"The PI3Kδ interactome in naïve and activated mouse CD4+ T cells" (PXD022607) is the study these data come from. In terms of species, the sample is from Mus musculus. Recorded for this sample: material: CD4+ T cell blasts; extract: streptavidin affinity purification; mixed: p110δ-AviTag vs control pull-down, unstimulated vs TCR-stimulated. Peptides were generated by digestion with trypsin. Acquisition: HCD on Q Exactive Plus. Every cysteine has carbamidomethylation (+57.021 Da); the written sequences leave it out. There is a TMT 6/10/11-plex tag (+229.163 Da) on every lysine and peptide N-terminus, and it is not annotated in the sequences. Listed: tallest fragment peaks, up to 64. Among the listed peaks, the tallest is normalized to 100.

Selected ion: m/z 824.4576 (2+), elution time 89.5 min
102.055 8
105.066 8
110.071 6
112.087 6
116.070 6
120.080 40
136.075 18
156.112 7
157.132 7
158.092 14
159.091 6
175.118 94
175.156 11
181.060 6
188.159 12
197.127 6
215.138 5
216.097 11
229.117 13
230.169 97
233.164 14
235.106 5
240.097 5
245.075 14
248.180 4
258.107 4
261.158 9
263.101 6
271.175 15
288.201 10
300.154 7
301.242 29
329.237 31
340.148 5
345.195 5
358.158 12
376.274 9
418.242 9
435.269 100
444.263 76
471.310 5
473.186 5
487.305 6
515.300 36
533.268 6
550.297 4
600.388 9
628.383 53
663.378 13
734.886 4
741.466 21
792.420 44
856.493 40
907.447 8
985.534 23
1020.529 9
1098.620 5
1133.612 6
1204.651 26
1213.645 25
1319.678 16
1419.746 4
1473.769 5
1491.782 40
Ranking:
* VDALIDEIDFLR: 99%
Modifications: only the fixed ones
Error: -4.6 ppm
Share of listed intensity explained: 83%
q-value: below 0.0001
Measured neutral mass: 1646.901 Da
Residues whose order the peaks leave open: none
Peak labels:
102.06	immonium E
112.09	immonium R-NH3
120.08	immonium F
158.09	y1-NH3
175.12	y1
229.12	internal ID
230.17	tag ion
233.16	internal FL-CO
235.11	internal DF-CO
245.08	internal DE
261.16	internal FL
263.10	internal DF
271.18	y2-NH3
288.20	y2
300.15	internal DAL
301.24	a1
329.24	b1
340.15	internal IDE-H2O
358.16	internal IDE
418.24	y3-NH3
435.27	y3
444.26	b2
473.19	internal DEID
487.31	a3
515.30	b3
533.27	y4-NH3
550.30	y4
600.39	a4
628.38	b4
663.38	y5
741.47	b5
792.42	y6
856.49	b6
907.45	y7
985.53	b7
1020.53	y8
1098.62	b8
1133.61	y9
1204.65	y10
1213.65	b9
1319.68	y11